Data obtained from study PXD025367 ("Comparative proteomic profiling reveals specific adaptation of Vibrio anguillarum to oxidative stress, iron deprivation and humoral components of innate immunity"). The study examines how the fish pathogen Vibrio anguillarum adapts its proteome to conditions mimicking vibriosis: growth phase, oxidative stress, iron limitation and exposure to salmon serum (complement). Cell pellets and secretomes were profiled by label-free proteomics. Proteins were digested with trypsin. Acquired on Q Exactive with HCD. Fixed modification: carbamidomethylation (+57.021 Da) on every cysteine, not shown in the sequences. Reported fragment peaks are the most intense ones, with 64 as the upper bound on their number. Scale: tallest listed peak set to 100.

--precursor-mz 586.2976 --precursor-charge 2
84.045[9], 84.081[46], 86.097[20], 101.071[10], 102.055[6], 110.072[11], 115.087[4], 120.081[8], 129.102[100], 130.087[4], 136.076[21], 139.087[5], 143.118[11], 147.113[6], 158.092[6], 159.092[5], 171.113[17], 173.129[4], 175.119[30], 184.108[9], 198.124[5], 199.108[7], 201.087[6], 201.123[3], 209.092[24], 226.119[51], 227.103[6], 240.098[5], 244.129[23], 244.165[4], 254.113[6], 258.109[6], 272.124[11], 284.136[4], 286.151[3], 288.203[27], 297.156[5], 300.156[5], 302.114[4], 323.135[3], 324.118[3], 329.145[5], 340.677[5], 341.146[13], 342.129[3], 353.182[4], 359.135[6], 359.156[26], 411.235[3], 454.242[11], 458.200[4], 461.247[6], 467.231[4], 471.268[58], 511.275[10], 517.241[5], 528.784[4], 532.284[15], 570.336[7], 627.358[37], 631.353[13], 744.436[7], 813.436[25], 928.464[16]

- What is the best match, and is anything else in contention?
  1) DKDWGVPAGAR: 99%

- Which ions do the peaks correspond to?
  471.268 y5; 226.119 b2-H2O; 84.081 Imm-K-NH3; 627.358 y7; 175.119 y1; 359.156 b3; 813.436 y8; 244.129 b2; 928.464 y9; 341.146 b3-H2O; 454.242 y5-NH3; 570.336 y6; 158.092 y1-NH3; 227.103 b2-NH3; 359.135 int DWG; 159.092 Imm-W; 297.156 int PAGA; 528.784 y10^2+; 458.200 int DWGV; 286.151 y3-NH3; 342.129 b3-NH3
Another precursor seems to contribute: VAEQLVASQAR [z=2] - 171.113 b2; 300.156 b3; 461.247 y4; 532.284 y5; 631.353 y6; 744.436 y7